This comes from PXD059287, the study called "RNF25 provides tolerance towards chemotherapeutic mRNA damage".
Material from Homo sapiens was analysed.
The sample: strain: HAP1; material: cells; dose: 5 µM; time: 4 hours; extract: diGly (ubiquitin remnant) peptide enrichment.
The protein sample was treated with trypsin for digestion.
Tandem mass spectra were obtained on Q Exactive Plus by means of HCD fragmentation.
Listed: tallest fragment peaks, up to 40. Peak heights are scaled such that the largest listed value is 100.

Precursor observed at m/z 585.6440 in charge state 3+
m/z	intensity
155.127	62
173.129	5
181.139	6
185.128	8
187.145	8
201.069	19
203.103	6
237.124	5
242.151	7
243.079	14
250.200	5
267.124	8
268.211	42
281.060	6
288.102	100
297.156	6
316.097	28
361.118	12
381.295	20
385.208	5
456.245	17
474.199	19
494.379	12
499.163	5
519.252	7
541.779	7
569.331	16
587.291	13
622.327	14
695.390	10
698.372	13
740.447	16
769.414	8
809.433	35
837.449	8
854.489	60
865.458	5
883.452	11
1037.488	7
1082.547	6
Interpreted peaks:
m/z 185.128: y1
m/z 385.208: y3
m/z 456.245: y4
m/z 569.331: y5
m/z 698.372: y6
m/z 769.414: y7
m/z 883.452: y8
m/z 203.103: b2
Sequence: TTLQVDTLNAELAAER(+10), fairly confident, 90%
Modified residues: a heavy SILAC label on R16 | Chemical formula: C67[13C]6H125N17[15N]4O28 | Error: +0.9 ppm | Intensity explained: 13% | Bonds covered: 8 of 15 | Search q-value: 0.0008 | Protein's organism: Homo sapiens | Order not fixed by the main ion series: L3-L8, A14-E15